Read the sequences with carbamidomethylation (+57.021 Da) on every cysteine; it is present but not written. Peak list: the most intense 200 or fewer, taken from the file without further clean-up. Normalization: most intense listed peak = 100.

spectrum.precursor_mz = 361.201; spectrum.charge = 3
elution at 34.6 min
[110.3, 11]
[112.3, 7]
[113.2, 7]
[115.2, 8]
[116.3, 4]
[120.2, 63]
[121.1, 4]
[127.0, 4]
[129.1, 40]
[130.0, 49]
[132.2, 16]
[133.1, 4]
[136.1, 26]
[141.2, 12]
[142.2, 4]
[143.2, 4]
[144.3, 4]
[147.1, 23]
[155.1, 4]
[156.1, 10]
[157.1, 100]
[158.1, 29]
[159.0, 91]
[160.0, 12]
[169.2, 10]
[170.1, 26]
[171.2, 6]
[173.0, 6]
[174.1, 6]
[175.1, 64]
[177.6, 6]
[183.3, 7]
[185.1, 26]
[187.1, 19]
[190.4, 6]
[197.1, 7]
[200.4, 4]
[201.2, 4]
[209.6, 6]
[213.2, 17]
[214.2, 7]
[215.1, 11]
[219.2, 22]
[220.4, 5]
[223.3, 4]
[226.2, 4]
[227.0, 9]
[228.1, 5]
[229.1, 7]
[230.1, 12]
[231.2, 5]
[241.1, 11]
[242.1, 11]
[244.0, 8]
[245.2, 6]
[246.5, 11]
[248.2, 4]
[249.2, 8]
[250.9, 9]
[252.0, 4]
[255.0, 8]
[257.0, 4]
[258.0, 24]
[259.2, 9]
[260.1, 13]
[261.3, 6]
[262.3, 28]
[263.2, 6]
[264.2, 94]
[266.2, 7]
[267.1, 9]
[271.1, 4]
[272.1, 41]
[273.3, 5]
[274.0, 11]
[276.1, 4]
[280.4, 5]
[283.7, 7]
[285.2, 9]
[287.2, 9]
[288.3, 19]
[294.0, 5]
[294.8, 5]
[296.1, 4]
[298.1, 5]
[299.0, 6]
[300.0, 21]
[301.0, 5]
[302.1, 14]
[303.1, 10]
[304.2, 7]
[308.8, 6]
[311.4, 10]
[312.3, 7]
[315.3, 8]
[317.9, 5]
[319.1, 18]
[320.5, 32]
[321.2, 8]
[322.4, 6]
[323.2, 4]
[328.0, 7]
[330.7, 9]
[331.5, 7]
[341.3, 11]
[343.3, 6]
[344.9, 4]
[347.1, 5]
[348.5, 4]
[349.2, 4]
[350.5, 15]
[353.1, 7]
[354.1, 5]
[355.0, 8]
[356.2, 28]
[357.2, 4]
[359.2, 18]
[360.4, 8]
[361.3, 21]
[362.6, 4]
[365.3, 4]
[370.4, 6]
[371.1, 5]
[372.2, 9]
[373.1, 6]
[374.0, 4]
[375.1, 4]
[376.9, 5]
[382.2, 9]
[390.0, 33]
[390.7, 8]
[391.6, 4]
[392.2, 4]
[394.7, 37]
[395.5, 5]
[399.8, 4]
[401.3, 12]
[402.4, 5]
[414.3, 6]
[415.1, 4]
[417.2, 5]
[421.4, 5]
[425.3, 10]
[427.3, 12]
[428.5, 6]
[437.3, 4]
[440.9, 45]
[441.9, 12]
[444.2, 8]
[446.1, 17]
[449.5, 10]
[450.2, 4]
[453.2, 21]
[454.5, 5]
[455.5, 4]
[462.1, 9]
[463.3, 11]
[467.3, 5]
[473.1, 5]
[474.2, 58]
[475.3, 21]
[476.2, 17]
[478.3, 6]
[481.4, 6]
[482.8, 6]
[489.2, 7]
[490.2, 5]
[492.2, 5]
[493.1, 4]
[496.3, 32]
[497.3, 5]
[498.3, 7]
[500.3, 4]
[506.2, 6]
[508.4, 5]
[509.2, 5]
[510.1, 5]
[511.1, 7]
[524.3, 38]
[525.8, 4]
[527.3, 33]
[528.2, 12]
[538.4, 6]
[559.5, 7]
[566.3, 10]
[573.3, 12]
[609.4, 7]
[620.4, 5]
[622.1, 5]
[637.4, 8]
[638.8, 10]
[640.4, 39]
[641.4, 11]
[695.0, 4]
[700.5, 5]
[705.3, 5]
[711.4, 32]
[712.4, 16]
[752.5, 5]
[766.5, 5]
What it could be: {"ALWALHQSR": 0.99}
Modifications: none
Share of listed intensity explained: 27%
Matched peaks: {"110.3": "Imm-H", "157.1": "a2+ or y1-H2O+", "159.0": "Imm-W", "175.1": "y1+", "185.1": "b2+", "262.3": "y2+", "264.2": "y4++", "320.5": "y5++", "356.2": "y6++", "390.0": "y3+", "449.5": "y7++", "527.3": "y4+", "528.2": "y4+ isotope", "640.4": "y5+", "641.4": "y5+ isotope", "711.4": "y6+", "712.4": "y6+ isotope"}

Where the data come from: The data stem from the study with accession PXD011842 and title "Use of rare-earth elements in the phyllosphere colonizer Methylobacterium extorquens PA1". The sample analysed here came from Methylorubrum extorquens PA1. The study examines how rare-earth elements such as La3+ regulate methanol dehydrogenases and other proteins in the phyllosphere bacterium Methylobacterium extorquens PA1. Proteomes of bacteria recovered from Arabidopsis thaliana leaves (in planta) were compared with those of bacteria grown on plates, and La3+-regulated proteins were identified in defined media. The digest was prepared with trypsin. Run on Orbitrap Fusion, fragmented with HCD. Fragment m/z values are accurate only to about 0.5.